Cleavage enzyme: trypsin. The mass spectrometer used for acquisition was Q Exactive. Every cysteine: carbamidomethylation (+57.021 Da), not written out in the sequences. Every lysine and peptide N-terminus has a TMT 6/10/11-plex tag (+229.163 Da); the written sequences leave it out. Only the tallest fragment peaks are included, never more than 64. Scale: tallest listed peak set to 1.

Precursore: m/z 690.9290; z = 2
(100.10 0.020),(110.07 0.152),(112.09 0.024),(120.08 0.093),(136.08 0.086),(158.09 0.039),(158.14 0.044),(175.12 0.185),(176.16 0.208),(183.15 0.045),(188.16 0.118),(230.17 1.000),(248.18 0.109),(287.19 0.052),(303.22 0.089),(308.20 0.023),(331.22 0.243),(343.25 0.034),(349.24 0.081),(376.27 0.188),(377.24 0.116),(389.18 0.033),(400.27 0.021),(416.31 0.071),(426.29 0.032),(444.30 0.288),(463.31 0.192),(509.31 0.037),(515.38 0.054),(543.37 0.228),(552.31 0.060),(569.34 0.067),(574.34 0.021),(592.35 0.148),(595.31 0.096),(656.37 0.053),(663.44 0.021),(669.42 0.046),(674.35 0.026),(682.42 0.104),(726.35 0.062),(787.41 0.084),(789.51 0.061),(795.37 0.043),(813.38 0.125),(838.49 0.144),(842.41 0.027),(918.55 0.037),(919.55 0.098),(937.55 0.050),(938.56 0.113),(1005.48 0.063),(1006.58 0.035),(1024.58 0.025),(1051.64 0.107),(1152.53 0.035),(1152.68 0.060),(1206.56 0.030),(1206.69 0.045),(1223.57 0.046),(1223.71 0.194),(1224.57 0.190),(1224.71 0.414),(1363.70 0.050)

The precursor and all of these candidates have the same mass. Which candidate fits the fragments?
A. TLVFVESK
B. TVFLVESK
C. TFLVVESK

TLVFVESK, listed as A.

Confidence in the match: 99%
Matched peaks: 230.17 (tag ion), 444.30 (b2), 331.22 (b1), 543.37 (b3), 463.31 (y2), 376.27 (y1), 592.35 (y3), 838.49 (y5), 682.42 (parent-17^2), 919.55 (y6-18), 120.08 (imm F), 303.22 (a1), 416.31 (a2), 789.51 (b5), 515.38 (a3), 937.55 (y6), 918.55 (b6), 426.29 (b2-18), 574.34 (y3-18)